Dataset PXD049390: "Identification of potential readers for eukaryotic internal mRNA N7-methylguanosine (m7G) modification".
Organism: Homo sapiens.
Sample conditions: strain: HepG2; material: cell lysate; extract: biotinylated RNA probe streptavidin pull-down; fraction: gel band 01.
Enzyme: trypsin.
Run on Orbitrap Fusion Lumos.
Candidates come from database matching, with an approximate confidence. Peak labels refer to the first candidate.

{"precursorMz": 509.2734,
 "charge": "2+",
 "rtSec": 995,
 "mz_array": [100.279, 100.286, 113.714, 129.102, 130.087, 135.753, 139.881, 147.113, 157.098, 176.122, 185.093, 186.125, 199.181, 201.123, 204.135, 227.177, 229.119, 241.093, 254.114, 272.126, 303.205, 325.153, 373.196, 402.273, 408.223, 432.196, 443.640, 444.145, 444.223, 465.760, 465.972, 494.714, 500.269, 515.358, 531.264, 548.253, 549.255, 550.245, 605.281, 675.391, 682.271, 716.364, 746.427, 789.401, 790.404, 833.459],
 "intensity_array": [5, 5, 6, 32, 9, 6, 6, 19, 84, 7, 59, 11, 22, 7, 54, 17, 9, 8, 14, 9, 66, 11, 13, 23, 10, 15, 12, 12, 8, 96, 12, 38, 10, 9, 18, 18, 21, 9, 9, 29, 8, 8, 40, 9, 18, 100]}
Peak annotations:
147.113,y1 +K
204.135,y2 +G
303.205,y3 +V
402.273,y4 +V
515.358,y5 +L
675.391,y6 +C[Carbamidomethyl]
746.427,y7 +A
833.459,y8 +S
465.760,y9++ +P
185.093,b2 +SP
272.126,b3 +S
129.102,y1-H2O
130.087,y1-NH3
186.125,y2-H2O
254.114,b3-H2O
325.153,b4-H2O
157.098,a2
500.269,prec-H2O++
432.196,int SAC[Carbamidomethyl]L
Matches:
- SPSAC[Carbamidomethyl]LVVGK	99%
Elemental formula: C43H76N12O14S | Matched intensity: 68% | Bond coverage: 9 of 9 | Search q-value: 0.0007 | Source protein: DNA-directed RNA polymerase I subunit RPA1 (POLR1A, O95602) | Protein positions: 1695-1704 | Measured neutral mass: 1016.532 Da | Residues whose order the peaks leave open: none